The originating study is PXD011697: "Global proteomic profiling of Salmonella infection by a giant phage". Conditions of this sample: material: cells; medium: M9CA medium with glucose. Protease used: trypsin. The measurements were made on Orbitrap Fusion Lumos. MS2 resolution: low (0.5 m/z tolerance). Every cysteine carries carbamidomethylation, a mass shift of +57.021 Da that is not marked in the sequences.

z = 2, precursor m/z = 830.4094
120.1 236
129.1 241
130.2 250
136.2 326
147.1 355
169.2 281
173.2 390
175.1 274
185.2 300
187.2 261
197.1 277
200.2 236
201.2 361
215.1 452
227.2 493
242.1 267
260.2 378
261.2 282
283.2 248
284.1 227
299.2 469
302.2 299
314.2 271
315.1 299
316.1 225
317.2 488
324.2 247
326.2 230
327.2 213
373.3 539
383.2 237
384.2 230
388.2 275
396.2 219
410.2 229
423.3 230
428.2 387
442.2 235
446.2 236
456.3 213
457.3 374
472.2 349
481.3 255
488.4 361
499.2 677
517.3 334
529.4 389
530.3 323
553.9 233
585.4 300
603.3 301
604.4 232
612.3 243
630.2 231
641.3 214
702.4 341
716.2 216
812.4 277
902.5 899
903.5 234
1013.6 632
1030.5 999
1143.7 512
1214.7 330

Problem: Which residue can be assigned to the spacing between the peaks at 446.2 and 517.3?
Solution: Here the gap is 71.1, a match for alanine (A) with its residue mass of 71.0.

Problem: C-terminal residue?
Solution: Lysine (K)

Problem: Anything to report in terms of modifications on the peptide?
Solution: No, none.

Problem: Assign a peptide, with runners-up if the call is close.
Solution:
* GSGDEAIQAEVDDILK	99%

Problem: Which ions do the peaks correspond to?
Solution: {"y1+": 147.1, "y2+": 260.2, "y3+": 373.3, "y4+": 488.4, "y5+": 603.3, "y6+": 702.4, "y8+": 902.5, "y9+": 1030.5, "y10+": 1143.7, "y11+": 1214.7, "b4+": 317.2, "b5+": 446.2, "b6+": 517.3, "b7+": 630.2, "y1-H2O+": 129.1, "y2-H2O+": 242.1, "b4-H2O+": 299.2, "b5-H2O+": 428.2, "b6-H2O+": 499.2, "b7-H2O+": 612.3, "b9-NH3+": 812.4, "y8+ M+1": 903.5}

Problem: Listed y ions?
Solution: y1, y2, y3, y4, y5, y6, y8, y9, y10 and y11.

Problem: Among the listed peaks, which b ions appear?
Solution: b4, b5, b6 and b7.

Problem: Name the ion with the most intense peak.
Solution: m/z 1030.5 is due to y9+, that is, the last 9 residues (QAEVDDILK), charge 1+.

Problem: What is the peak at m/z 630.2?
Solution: Identity of m/z 630.2: b7+ - the first 7 residues (GSGDEAI), charge 1+.